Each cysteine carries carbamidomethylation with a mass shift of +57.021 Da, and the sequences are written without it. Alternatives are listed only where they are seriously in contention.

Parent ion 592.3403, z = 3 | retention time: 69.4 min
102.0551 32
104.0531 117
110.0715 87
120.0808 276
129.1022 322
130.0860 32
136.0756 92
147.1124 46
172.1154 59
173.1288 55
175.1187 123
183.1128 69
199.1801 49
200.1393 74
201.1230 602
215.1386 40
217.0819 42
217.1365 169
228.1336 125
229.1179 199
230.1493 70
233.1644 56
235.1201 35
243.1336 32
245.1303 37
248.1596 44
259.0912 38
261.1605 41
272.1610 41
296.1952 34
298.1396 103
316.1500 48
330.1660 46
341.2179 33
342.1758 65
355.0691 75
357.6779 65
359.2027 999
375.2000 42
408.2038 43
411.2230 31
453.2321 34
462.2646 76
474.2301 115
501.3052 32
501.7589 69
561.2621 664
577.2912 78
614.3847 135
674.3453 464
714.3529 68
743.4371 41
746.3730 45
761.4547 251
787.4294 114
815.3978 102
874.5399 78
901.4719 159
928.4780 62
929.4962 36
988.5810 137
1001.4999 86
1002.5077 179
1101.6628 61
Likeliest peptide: TKLSALFINLISDPSR
How sure: 99%
Error: +0.1 ppm | Bonds covered: 11 of 15 | Protein match: Serine/threonine-protein phosphatase 4 regulatory subunit 1 (PPP4R1, Q8TF05) | Position in protein: 290-305 | Observed mass: 1773.999 Da | Order taken from the database: T1-K2, L3-A5, P14-S15
Fragment matches: y_3 359.2027, y_5 561.2621, LS internal 201.1230, y_6 674.3453, imm(F) 120.0808, b_7 761.4547, y_8 901.4719, b_9 988.5810, b_6 614.3847, IN internal 228.1336, y_1 175.1187, y_4 474.2301, y_7 787.4294, ISD-H2O internal 298.1396, b_8 874.5399, IN-CO internal 200.1393, b_2 230.1493, LS-H2O internal 183.1128, y_3-NH3 342.1758, b_10 1101.6628, LF-CO internal 233.1644, LS-CO internal 173.1288, ISD internal 316.1500, FIN internal 375.2000, LSA internal 272.1610, LF internal 261.1605, b_7-H2O 743.4371, INL internal 341.2179, b_5 501.3052

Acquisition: Organism: Homo sapiens. Recorded for this sample: material: ejaculated spermatozoa. Proteolytic enzyme: trypsin. The fragments were produced by HCD.